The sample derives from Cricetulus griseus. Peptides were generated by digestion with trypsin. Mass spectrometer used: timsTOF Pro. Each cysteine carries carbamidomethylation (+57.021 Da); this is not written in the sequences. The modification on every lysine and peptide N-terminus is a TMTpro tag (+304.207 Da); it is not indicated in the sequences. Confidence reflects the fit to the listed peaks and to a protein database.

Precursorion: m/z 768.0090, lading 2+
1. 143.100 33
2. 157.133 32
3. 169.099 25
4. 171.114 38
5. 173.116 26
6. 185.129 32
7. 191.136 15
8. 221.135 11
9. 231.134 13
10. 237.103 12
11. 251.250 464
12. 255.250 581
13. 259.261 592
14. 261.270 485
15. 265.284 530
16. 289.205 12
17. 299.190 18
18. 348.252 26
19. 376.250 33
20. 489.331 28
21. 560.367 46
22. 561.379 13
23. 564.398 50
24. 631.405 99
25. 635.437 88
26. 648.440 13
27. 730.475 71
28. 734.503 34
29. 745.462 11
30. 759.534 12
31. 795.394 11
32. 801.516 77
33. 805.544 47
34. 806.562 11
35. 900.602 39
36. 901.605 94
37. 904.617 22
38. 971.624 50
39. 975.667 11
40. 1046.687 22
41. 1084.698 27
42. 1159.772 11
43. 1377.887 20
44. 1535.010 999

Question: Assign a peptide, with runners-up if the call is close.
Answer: AIAAVAVALK, probability 99%

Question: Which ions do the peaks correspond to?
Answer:
564.398  y2
635.437  y3
734.503  y4
805.544  y5
904.617  y6
975.667  y7
1046.687  y8
1159.772  y9
376.250  b1
489.331  b2
560.367  b3
631.405  b4
730.475  b5
801.516  b6
971.624  b8
1084.698  b9
348.252  a1
1535.010  prec

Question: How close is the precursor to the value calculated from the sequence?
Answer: The theoretical value, m/z 768.0124, yields a relative error of -4.5 ppm.

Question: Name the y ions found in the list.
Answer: y2, y3, y4, y5, y6, y7, y8 and y9.

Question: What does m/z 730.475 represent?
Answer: What appears at m/z 730.475 is b5, namely the first 5 residues (AIAAV), charge 1+.